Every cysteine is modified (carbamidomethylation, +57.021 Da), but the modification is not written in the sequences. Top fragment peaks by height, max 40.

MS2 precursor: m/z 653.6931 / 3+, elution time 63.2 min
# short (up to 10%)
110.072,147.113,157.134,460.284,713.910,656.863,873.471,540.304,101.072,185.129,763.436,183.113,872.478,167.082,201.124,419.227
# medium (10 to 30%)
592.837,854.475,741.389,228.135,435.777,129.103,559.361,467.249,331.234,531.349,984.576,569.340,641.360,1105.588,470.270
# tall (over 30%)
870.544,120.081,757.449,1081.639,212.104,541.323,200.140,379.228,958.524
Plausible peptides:
1) VNKQVGDIFSNPETVLAK 0.99
Formula: C87H143N23O28
Monoisotopic mass: 1958.0473 Da
Mass error: +5.2 ppm
Protein: Exocyst complex component 5 (EXOC5, O00471)
Organism: Homo sapiens
Precursor neutral mass: 1958.057 Da
Order not fixed by the main ion series: V1-N2, K3-Q4, G6-D7, S10-N11, P12-E13, T14-V15, L16-A17
Assignments: 120.081 is immonium F; 757.449 is y7; 200.140 is y2-H2O; 379.228 is y7++; 958.524 is y9; 854.475 is b8; 741.389 is b7; 129.103 is y1-H2O; 331.234 is y3; 531.349 is y5; 569.340 is b5; 1105.588 is y10; 470.270 is b4; 147.113 is y1; 873.471 is y16++; 540.304 is internal PETVL; 101.072 is immonium Q; 201.124 is y2-NH3; 419.227 is b8-NH3++

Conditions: Organism: Homo sapiens. Sample details: extract: whole proteome; method: triplex SILAC (light/medium/heavy), basic reversed-phase fractionation, Q Exactive; silac mix: light DMSO, medium lenalidomide 1 uM, heavy lenalidomide 10 uM; fraction: 13. Digestion: trypsin. Tandem mass spectra were obtained by HCD.